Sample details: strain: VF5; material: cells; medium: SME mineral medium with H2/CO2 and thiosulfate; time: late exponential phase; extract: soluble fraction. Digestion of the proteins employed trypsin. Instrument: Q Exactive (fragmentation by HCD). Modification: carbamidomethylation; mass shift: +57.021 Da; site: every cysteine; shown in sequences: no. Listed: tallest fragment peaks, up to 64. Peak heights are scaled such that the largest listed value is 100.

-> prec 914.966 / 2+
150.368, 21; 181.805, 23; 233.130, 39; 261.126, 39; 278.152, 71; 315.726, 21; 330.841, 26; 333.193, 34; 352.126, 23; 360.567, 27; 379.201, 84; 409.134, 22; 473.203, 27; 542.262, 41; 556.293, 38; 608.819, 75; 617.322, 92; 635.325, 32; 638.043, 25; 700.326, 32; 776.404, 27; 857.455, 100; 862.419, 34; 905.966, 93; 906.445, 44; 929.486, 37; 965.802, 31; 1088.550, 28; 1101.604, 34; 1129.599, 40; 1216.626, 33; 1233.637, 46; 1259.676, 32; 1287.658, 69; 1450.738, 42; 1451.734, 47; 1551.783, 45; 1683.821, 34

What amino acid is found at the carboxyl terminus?
It is lysine (K).

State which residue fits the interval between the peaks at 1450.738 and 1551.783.
The gap is 101.045, which matches threonine (T), residue mass 101.048.

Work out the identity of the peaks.
  278.152 y2
  379.201 y3
  542.262 y4
  700.326 y6
  857.455 y16^2
  556.293 b6
  929.486 b9
  1129.599 b11
  1216.626 b12
  608.819 b12^2
  1287.658 b13
  1450.738 b14
  1551.783 b15
  776.404 b15^2
  261.126 y2-17
  635.325 b7-18
  1101.604 a11
  1259.676 a13
  905.966 precursor-18^2
  906.445 precursor-17^2
  1451.734 b14 M+1

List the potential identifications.
DRGVAGPLYSISAYTMK
Certainty: 0.99